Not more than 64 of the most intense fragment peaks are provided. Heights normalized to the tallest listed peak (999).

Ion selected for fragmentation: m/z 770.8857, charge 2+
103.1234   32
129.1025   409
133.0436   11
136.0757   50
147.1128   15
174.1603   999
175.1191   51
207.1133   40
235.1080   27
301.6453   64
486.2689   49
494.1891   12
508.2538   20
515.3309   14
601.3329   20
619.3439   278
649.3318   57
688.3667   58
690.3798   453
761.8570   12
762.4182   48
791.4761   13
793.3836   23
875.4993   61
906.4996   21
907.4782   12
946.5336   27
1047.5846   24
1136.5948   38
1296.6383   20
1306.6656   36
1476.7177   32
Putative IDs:
1. YASGDTALIYPVDR: 99%
Elemental formula: C69H105N17O23; Calculated mass: 1539.7569 Da; Mass error: -0.0 ppm; Explained intensity: 16%; Bond coverage: 8 of 13; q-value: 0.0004; Observed mass: 1539.757 Da; Order taken from the database: Y1-A2, S3-D5, P11-D13
Ion assignments: 175.1191 (y1), 486.2689 (y4), 649.3318 (y5), 762.4182 (y6), 875.4993 (y7), 946.5336 (y8), 1047.5846 (y9), 1306.6656 (y12), 235.1080 (b2), 494.1891 (b5), 207.1133 (a2), 136.0757 (imm. Y)

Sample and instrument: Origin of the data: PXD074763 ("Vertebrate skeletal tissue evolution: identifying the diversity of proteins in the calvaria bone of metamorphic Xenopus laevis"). This one is from Xenopus laevis. The sample: material: calvaria bone (frontoparietal); time: stage NF60 (metamorphic tadpole). Enzymatic digestion was performed using trypsin. The data come from Q Exactive HF-X. Fragment peaks have been charge-reduced to 1+ wherever their charge could be determined.